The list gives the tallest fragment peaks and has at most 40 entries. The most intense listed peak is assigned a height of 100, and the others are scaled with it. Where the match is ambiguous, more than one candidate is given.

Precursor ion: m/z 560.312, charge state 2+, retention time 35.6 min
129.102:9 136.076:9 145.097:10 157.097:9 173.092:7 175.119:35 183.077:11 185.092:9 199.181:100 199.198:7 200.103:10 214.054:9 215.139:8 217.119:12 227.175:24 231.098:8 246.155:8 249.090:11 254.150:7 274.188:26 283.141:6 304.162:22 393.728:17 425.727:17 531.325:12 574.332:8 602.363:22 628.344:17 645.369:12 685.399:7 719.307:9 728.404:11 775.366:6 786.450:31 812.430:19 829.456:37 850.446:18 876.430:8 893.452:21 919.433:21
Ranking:
1) LITM(ox)AK(carb)EVR (prob. 65%)
2) (carb)-LITM(ox)AKEVR (prob. 20%)
3) something else (prob. 15%)
Species: Salpingoeca rosetta
Fragment annotation for the first candidate:
129.102 9 n/a
136.076 9 n/a
145.097 10 n/a
157.097 9 n/a
173.092 7 n/a
175.119 35 y1
183.077 11 n/a
185.092 9 n/a
199.181 100 a2
199.198 7 n/a
200.103 10 n/a
214.054 9 n/a
215.139 8 n/a
217.119 12 n/a
227.175 24 b2
231.098 8 n/a
246.155 8 n/a
249.090 11 n/a
254.150 7 n/a
274.188 26 y2
283.141 6 n/a
304.162 22 n/a
393.728 17 n/a
425.727 17 n/a
531.325 12 n/a
574.332 8 y4
602.363 22 n/a
628.344 17 y5-NH3
645.369 12 y5
685.399 7 n/a
719.307 9 n/a
728.404 11 y6-CH4SO
775.366 6 n/a
786.450 31 n/a
812.430 19 n/a
829.456 37 y7-CH4SO
850.446 18 n/a
876.430 8 y7-NH3
893.452 21 y7
919.433 21 n/a

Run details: Digest: trypsin.